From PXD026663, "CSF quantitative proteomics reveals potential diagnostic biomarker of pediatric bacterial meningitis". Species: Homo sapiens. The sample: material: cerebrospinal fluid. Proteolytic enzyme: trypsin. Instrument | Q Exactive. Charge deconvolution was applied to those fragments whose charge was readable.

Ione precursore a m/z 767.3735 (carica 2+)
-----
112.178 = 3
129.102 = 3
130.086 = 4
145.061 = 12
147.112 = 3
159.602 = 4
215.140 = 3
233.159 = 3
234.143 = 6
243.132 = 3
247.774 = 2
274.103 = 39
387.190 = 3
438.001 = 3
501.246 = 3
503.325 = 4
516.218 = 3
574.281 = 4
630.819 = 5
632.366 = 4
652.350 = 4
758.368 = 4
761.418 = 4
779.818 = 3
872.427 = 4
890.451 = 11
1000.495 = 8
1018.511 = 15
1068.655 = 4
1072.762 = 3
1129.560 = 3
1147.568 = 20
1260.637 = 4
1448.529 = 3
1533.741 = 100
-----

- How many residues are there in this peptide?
  13 residues in total.

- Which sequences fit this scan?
  SGELEQEEERLSK
Assignment confidence: very high

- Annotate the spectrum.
  y1-H2O at 129.102, y1-NH3 at 130.086, b2 at 145.061, y1 at 147.112, internal EL-CO at 215.140, y2 at 234.143, internal EL at 243.132, b3 at 274.103, b4 at 387.190, y8-NH3 2+ at 501.246, y4 at 503.325, y9 2+ at 574.281, y10 2+ at 630.819, y5 at 632.366, p-H2O 2+ at 758.368, y6 at 761.418, y7 at 890.451, y8-H2O at 1000.495, y8 at 1018.511, y9-H2O at 1129.560, y9 at 1147.568, y10 at 1260.637, p at 1533.741

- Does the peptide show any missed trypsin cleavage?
  1, namely after R10.

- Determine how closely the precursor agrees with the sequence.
  Computed m/z 767.3732, giving +0.4 ppm error.

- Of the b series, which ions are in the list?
  b2, b3 and b4.